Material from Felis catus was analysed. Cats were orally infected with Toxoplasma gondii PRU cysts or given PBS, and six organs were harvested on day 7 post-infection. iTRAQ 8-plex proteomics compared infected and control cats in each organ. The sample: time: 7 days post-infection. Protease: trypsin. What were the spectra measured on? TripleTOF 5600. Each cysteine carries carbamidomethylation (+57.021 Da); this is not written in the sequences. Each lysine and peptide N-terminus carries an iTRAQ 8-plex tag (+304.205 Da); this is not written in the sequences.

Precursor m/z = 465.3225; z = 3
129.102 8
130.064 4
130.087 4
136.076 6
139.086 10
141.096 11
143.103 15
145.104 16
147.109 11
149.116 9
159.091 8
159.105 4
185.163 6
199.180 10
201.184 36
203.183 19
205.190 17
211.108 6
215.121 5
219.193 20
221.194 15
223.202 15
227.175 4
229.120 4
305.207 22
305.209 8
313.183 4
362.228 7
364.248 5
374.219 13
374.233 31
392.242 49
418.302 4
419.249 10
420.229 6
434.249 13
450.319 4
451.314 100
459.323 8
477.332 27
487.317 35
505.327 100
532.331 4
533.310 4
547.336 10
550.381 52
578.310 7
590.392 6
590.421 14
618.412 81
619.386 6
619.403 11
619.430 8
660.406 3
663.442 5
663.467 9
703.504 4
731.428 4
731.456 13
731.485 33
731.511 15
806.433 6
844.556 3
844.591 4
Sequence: SLILLVK
Posterior probability: 0.50
Other contenders: SLLLLVK (prob. 0.50)
The I/L forms fit the peaks equally well.
Neutral mass: 1392.946 Da
Assignments (best match): 451.314 y1, 550.381 y2, 663.467 y3, 392.242 b1, 505.327 b2, 618.412 b3, 731.485 b4, 844.591 b5, 487.317 b2-H2O, 364.248 a1, 477.332 a2, 590.421 a3, 459.323 parent-H2O(3+), 199.180 LI-CO internal, 227.175 LI internal, 305.209 cleaved tag